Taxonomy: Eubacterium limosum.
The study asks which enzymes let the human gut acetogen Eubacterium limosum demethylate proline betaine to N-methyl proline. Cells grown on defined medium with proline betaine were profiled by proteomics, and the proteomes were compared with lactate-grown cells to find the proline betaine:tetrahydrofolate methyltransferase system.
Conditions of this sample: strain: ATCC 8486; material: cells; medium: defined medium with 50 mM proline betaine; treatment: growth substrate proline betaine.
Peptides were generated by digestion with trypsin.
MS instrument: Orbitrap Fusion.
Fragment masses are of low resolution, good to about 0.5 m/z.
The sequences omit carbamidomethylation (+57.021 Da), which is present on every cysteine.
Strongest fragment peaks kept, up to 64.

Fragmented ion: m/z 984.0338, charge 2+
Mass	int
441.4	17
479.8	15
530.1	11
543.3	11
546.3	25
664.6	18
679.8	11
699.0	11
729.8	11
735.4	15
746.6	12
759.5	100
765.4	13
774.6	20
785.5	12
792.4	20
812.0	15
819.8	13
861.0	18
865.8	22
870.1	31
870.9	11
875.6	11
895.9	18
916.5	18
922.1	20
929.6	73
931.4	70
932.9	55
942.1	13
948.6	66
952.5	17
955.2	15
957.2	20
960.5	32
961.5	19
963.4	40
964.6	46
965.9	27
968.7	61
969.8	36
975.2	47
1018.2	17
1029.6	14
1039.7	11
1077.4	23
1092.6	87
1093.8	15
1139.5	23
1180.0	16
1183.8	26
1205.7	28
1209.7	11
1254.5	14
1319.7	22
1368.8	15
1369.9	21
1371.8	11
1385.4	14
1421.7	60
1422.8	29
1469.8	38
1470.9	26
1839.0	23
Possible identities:
1) VEVGLTYIYGIGRPTSNK - 0.99
Calculated mass: 1966.0524 Da
Precursor mass error: +0.3 ppm
Intensity explained: 36%
Bond coverage: 8 of 17
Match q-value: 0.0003
Protein's organism: Eubacterium limosum
Observed mass: 1966.053 Da
Assignments:
  546.3 y5
  735.4 y13(2+)
  759.5 y7
  861.0 y16-H2O(2+)
  870.1 y16(2+)
  875.6 b8
  929.6 y9
  975.2 precursor-H2O(2+)
  1092.6 y10
  1205.7 y11
  1368.8 y12
  1421.7 b13
  1422.8 b13 M+1
  1469.8 y13
  1470.9 y13 M+1